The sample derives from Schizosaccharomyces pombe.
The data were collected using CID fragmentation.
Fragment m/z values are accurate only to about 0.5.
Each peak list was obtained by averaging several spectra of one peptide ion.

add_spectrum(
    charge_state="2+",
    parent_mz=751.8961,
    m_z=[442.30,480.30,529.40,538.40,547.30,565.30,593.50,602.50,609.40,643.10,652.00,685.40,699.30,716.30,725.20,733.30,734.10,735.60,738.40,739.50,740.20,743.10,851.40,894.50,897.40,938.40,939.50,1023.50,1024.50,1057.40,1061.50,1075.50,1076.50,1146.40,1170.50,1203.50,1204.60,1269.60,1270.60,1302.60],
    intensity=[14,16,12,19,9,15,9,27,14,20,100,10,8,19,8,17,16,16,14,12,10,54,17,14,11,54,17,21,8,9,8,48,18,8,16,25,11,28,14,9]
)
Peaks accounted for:
| m/z | ion |
|---|---|
| 480.30 | y4+ |
| 529.40 | y9-H2O++ |
| 538.40 | y9++ |
| 547.30 | b6-H2O+ |
| 565.30 | b6+ |
| 602.50 | y11++ |
| 609.40 | y5+ |
| 652.00 | y12++ |
| 699.30 | y13-H2O++ |
| 738.40 | y6+ |
| 743.10 | precursor-H2O++ |
| 851.40 | y7+ |
| 894.50 | b9+ |
| 938.40 | y8+ |
| 939.50 | y8+ M+1 |
| 1023.50 | b10+ |
| 1024.50 | b10+ M+1 |
| 1075.50 | y9+ |
| 1076.50 | y9+ M+1 |
| 1146.40 | y10+ |
| 1170.50 | b11+ |
| 1203.50 | y11+ |
| 1204.60 | y11+ M+1 |
| 1269.60 | b12+ |
| 1270.60 | b12+ M+1 |
| 1302.60 | y12+ |
Suggested sequence: SIVGAHSLEEFVSK
Assignment confidence: 99%
Modifications: none; Chemical formula: C67H107N17O22; Backbone bonds with an ion: 11 of 13; Source protein: 6-phosphogluconate dehydrogenase, decarboxylating (SPBC660.16, P78812); Protein positions: 54-67; Taxon: Schizosaccharomyces pombe